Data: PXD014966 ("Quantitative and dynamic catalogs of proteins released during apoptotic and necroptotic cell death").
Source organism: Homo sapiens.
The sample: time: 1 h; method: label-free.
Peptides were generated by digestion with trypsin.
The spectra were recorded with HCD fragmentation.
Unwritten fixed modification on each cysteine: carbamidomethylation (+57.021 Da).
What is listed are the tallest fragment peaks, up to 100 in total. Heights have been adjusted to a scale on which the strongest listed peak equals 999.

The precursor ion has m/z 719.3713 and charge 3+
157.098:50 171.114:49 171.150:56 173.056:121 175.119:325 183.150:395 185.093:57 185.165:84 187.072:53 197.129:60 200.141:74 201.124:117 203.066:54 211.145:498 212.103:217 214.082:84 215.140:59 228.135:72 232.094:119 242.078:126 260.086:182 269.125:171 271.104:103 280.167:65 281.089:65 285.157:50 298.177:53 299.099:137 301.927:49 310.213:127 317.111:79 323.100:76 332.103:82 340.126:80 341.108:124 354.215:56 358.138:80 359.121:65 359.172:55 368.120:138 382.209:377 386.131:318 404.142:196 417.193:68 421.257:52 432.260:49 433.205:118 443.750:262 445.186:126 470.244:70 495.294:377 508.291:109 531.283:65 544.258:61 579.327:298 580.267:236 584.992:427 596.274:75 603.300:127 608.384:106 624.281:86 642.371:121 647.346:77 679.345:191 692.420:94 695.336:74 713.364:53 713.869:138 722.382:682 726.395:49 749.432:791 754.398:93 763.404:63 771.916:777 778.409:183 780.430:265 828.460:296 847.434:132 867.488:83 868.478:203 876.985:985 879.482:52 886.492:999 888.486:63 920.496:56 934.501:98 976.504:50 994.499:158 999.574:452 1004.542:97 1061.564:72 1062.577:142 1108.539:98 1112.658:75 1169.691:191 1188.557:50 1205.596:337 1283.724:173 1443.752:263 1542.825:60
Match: GDSGSPLVCNGLIHGIASFVR (secure, 99%)
PTMs: only the fixed ones | Theoretical neutral mass: 2155.0844 Da | Error: +3.5 ppm | Matched intensity: 62% | Bond coverage: 17 of 20 | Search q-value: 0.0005 | Taxon: Homo sapiens | Specificity: one end was not made by the enzyme | Residues the ladder does not order: G1-D2, G15-I16, F19-V20
Ion assignments:
- y1, 175.119
- y3, 421.257
- y4, 508.291
- y5, 579.327
- y7, 749.432
- y8, 886.492
- y8 2+, 443.750
- y9, 999.574
- y10, 1112.658
- y11, 1169.691
- y12, 1283.724
- y12 2+, 642.371
- y13, 1443.752
- y13 2+, 722.382
- y14, 1542.825
- y14 2+, 771.916
- y15 2+, 828.460
- y16 2+, 876.985
- y17 2+, 920.496
- b2, 173.056
- b3, 260.086
- b4, 317.111
- b5, 404.142
- y8-H2O, 868.478
- y13-NH3 2+, 713.869
- y14-NH3 2+, 763.404
- b3-H2O, 242.078
- b4-H2O, 299.099
- b5-H2O, 386.131
- b7-H2O, 596.274
- b8-H2O, 695.336
- a3, 232.094
- precursor-H2O 3+, 713.364
- int(SP-CO), 157.098
- int(GL), 171.114
- int(PL-CO), 183.150
- int(SP), 185.093
- int(DS), 203.066
- int(PL), 211.145
- int(SPL-H2O), 280.167
- int(NGL), 285.157
- int(SPL), 298.177
- int(PLV), 310.213
- int(CNG), 332.103
- int(CNGL), 445.186
- int(PLVC), 470.244